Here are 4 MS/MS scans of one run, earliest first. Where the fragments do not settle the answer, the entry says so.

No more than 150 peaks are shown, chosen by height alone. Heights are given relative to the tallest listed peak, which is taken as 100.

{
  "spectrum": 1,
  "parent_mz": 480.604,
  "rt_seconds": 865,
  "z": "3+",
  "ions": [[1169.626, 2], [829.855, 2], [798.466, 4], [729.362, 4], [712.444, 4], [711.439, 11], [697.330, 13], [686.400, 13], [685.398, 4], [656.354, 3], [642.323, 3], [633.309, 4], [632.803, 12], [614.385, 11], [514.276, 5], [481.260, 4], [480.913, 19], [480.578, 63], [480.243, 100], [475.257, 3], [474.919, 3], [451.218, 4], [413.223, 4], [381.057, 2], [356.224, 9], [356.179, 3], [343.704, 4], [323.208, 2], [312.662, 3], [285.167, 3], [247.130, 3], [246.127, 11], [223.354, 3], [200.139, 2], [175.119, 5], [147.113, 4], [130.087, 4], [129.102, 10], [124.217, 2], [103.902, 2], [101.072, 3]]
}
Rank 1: RQQTQSPPKLEK (near certain)
Fragment matches:
147.11,y1
614.39,y5
711.44,y6
356.22,y6^2
798.47,y7
285.17,b2
413.22,b3
514.28,b4
642.32,b5
729.36,b6
129.10,y1-H2O
130.09,y1-NH3
312.66,b5-H2O^2
356.18,b6-H2O^2
474.92,prec-NH3^3
323.21,PPK internal
101.07,imm Q
475.26,prec-NH3^3+i
712.44,y6+i

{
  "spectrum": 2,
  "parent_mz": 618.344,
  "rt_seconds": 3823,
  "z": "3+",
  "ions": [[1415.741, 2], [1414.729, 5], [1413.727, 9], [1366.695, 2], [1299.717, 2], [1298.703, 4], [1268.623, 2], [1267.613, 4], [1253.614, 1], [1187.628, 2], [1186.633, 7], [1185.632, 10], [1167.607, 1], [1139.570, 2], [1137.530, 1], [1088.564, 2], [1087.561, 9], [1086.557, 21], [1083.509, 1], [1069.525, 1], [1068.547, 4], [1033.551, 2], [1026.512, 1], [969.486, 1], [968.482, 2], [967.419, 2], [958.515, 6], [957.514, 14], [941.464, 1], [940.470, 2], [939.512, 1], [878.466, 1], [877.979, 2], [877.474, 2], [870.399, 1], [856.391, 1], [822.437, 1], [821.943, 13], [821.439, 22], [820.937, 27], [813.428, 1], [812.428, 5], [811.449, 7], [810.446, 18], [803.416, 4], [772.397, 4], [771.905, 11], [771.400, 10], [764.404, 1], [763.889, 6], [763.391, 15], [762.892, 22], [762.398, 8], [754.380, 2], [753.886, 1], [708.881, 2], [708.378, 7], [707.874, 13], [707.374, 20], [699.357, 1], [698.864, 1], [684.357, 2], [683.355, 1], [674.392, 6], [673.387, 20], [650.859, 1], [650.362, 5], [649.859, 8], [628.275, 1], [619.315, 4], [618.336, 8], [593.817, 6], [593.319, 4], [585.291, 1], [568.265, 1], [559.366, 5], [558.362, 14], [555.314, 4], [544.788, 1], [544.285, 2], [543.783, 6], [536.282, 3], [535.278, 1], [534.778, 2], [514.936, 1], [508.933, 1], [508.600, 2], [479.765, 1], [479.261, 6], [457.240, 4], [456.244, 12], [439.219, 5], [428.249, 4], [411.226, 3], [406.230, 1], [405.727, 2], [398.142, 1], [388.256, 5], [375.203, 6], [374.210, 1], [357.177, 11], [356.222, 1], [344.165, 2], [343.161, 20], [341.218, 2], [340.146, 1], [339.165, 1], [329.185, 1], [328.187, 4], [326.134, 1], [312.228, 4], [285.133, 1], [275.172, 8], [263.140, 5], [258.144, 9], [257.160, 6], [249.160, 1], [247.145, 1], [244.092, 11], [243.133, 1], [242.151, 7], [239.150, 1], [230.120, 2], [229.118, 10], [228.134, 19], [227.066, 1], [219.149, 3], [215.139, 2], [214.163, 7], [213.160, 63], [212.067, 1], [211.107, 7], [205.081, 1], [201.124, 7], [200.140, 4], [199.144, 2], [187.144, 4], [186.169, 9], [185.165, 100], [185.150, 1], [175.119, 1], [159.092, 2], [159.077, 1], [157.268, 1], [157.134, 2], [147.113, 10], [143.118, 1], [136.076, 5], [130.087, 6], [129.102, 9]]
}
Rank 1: unassigned

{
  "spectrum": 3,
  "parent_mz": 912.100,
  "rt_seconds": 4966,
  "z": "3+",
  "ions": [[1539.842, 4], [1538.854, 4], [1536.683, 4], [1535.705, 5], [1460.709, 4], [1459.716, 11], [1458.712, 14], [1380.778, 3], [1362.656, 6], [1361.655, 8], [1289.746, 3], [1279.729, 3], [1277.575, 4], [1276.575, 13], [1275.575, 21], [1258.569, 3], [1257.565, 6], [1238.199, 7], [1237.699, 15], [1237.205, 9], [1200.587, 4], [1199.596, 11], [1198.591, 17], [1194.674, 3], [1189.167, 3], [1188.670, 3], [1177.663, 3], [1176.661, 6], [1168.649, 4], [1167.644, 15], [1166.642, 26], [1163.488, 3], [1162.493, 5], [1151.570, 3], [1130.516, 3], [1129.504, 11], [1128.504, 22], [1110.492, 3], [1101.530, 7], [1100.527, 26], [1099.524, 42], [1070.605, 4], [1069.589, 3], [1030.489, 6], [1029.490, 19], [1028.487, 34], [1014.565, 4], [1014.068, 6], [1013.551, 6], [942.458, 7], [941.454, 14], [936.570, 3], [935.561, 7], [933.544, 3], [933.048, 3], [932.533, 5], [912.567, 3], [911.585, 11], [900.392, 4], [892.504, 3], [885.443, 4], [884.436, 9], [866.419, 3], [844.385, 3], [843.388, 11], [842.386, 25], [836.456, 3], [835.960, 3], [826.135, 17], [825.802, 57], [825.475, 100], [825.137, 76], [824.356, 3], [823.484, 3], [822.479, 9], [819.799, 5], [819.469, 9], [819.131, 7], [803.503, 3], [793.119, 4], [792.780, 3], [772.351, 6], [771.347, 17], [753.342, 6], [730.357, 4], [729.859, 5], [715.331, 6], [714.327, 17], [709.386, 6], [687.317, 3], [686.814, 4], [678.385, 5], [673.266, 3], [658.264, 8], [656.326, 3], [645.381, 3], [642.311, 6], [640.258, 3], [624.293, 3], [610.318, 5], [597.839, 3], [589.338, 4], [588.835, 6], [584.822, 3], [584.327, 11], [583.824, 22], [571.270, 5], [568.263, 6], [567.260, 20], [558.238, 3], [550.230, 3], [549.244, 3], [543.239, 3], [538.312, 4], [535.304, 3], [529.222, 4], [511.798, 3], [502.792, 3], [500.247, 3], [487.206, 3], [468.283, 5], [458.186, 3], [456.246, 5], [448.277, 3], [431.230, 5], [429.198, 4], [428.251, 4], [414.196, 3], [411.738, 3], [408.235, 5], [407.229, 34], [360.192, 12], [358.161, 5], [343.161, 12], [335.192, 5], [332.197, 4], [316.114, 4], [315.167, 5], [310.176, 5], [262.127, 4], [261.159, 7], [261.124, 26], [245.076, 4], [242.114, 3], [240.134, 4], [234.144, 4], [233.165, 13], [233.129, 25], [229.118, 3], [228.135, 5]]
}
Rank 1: no confident match

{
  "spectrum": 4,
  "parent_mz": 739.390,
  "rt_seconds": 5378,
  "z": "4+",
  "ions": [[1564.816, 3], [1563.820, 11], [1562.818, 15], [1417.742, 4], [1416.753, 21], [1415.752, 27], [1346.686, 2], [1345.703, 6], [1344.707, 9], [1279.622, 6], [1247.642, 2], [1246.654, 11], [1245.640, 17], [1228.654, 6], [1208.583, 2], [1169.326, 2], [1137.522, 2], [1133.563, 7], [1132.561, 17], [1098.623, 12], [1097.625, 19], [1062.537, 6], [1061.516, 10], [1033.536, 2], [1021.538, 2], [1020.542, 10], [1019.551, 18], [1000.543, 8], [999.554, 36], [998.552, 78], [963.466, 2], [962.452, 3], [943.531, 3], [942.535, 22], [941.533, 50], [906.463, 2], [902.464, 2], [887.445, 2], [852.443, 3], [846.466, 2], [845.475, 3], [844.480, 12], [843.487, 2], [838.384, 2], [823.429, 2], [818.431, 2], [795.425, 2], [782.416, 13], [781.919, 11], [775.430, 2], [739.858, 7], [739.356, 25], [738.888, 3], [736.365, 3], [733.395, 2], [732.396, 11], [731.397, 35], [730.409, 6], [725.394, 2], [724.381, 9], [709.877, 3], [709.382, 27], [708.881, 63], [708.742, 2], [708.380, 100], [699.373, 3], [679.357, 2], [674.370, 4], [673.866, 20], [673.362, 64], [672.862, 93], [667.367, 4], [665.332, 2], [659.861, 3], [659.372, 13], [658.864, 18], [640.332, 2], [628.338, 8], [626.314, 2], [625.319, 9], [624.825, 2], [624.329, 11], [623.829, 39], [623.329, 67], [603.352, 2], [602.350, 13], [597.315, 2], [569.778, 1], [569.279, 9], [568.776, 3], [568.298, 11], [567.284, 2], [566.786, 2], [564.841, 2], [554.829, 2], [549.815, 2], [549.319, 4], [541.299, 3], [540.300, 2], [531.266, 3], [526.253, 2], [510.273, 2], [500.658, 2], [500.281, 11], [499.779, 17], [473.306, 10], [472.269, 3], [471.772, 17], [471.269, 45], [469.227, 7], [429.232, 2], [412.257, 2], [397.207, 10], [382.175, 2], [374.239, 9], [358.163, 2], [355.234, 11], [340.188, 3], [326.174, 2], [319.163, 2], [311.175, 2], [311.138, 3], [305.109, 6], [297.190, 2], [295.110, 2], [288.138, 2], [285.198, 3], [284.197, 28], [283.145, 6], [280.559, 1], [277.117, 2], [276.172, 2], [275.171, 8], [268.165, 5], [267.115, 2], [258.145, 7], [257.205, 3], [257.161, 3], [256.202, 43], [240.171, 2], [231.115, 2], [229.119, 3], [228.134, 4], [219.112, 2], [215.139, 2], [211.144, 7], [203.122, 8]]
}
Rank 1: none found

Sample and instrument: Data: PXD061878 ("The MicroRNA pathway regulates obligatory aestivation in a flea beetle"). This sample is of Psylliodes chrysocephalus origin. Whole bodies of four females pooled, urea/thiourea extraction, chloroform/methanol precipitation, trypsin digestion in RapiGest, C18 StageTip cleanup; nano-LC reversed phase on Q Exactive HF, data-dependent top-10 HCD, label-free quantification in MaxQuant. Sample conditions: material: whole body, adult females (pool of 4). The peptides come from proteins digested with trypsin. The experiment used HCD for fragmentation.